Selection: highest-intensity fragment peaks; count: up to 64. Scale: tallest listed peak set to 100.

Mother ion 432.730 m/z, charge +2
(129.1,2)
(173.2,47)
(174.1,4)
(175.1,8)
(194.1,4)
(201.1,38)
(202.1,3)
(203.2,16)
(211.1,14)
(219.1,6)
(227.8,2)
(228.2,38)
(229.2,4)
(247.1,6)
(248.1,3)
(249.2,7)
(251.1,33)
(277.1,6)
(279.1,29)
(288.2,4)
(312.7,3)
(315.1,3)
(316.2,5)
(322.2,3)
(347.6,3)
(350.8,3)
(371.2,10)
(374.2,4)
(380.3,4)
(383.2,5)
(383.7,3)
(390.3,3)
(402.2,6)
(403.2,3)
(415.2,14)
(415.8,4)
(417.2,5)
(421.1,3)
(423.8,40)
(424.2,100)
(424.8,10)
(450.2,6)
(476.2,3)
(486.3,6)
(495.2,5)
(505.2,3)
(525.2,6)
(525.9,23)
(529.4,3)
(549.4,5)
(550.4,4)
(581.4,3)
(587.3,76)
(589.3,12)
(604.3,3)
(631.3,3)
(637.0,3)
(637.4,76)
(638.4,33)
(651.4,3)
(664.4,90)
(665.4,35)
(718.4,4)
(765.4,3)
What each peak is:
173.2 → a2
175.1 → y1
201.1 → b2
288.2 → a3
316.2 → b3
322.2 → y2
415.2 → b4
423.8 → precursor-H2O++
450.2 → y3
525.2 → b5-H2O
549.4 → y4
664.4 → y5
665.4 → y5 M+1
Likeliest peptide: TVDVQFR
Estimated confidence: medium
Lower-ranked matches: VQSDFLR [very low]
The evidence is split between these peptides.

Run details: The sample was taken from Prymnesium parvum. Recorded for this sample: strain: 12B1; material: lyophilized cell pellet; extract: tryptic peptides (urea/SDS lysate). The enzyme used for digestion was trypsin. The measurements used Orbitrap Fusion as the mass spectrometer and CID for fragmentation. Expect fragment mass errors of up to 0.5 m/z.